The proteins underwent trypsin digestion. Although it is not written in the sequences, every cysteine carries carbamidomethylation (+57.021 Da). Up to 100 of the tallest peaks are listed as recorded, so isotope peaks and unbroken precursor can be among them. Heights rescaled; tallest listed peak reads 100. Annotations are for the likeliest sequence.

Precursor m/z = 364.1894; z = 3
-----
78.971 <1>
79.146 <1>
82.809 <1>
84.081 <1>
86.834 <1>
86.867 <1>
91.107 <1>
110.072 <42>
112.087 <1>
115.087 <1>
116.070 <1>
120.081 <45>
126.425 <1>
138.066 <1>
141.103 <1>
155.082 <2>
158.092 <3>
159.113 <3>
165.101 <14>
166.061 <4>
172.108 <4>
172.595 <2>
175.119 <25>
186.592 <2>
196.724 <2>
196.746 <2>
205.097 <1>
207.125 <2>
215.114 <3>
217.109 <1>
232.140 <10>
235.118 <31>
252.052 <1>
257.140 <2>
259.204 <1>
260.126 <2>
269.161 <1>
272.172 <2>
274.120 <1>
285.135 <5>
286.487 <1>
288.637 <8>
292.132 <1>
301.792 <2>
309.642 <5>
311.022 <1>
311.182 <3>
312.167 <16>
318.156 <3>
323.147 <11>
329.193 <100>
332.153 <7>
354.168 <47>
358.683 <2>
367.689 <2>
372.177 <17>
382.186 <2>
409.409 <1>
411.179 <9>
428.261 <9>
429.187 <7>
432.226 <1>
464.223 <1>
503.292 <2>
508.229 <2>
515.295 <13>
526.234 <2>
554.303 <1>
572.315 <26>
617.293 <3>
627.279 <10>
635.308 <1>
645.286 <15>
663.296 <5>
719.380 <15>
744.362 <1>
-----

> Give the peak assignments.
175.119 [y1]; 232.140 [y2]; 329.193 [y3]; 165.101 [y3(2+)]; 428.261 [y4]; 515.295 [y5]; 572.315 [y6]; 719.380 [y7]; 235.118 [b2]; 372.177 [b3]; 186.592 [b3(2+)]; 260.126 [b4(2+)]; 288.637 [b5(2+)]; 663.296 [b6]; 332.153 [b6(2+)]; 158.092 [y1-17]; 215.114 [y2-17]; 311.182 [y3-18]; 312.167 [y3-17]; 554.303 [y6-18]; 217.109 [b2-18]; 354.168 [b3-18]; 645.286 [b6-18]; 323.147 [b6-18(2+)]; 744.362 [b7-18]; 207.125 [a2]; 635.308 [a6]; 155.082 [int PG]; 205.097 [int FG]; 257.140 [int HF-28]; 274.120 [int FGS-18]; 285.135 [int HF]; 292.132 [int FGS]; 382.186 [int PHF]; 429.187 [int HFGS]; 110.072 [H immonium]; 112.087 [R-17 immonium]; 120.081 [F immonium]

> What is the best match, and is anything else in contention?
HPHFGSVPGR (0.99)

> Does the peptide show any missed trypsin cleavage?
Zero missed sites.

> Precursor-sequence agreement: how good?
That is an error of -0.4 ppm, since the calculated m/z is 364.1895.

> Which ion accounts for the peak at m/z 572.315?
The peak at m/z 572.315 is y6: the last 6 residues (GSVPGR), charge 1+.

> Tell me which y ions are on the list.
y1, y2, y3, y4, y5, y6 and y7.